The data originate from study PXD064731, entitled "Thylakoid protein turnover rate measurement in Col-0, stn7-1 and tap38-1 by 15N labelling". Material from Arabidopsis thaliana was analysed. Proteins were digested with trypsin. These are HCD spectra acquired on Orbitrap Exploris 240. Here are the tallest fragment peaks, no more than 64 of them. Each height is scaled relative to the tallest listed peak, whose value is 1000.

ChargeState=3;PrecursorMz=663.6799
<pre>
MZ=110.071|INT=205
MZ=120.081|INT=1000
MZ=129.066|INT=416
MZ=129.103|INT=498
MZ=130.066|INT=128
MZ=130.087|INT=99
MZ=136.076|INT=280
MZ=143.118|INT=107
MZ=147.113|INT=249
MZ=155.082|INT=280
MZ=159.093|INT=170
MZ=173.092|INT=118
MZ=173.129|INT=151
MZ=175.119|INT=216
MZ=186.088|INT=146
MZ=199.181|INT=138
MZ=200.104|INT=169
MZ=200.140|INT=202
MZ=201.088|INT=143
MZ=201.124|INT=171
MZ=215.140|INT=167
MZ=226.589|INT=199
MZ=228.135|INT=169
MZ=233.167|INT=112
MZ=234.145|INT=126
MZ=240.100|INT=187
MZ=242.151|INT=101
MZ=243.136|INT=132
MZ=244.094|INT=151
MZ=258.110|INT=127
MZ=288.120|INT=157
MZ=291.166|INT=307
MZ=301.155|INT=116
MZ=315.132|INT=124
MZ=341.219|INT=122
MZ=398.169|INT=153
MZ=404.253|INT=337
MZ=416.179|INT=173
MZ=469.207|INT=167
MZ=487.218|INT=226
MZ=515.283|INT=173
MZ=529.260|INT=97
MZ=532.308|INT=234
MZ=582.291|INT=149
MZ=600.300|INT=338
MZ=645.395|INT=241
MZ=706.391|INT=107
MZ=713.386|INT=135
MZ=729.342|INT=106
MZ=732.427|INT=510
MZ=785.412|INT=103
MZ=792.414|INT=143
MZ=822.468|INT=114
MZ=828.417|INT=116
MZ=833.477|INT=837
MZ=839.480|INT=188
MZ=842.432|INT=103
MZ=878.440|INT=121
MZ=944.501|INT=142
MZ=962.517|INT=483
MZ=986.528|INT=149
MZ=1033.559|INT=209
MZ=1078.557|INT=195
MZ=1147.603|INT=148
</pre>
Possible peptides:
1. AGATDAILENAETSLQLGSK - very high, 99%
Modified residues: none | Formula: C83H141N23O33 | Precursor mass error: +5.9 ppm | Intensity explained: 64% | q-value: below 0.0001 | Order not fixed by the main ion series: A1-G2
Interpreted peaks: 147.113 is y1+ +K, 234.145 is y2+ +S, 291.166 is y3+ +G, 404.253 is y4+ +L, 532.308 is y5+ +Q, 645.395 is y6+ +L, 732.427 is y7+ +S, 833.477 is y8+ +T, 962.517 is y9+ +E, 1033.559 is y10+ +A, 1147.603 is y11+ +N, 129.066 is b2+ +AG, 200.104 is b3+ +A, 301.155 is b4+ +T, 416.179 is b5+ +D, 487.218 is b6+ +A, 600.300 is b7+ +I, 713.386 is b8+ +L, 842.432 is b9+ +E, 129.103 is y1-H2O+, 130.087 is y1-NH3+, 515.283 is y5-NH3+, 944.501 is y9-H2O+, 398.169 is b5-H2O+, 469.207 is b6-H2O+, 582.291 is b7-H2O+, 155.082 is internal AT-H2O, 173.092 is internal AT, 173.129 is internal SL-CO, 186.088 is internal NA, 201.088 is internal AE, 201.124 is internal SL, 215.140 is internal LE-CO, 242.151 is internal LQ, 243.136 is internal LE, 244.094 is internal EN, 288.120 is internal ATD, 315.132 is internal ENA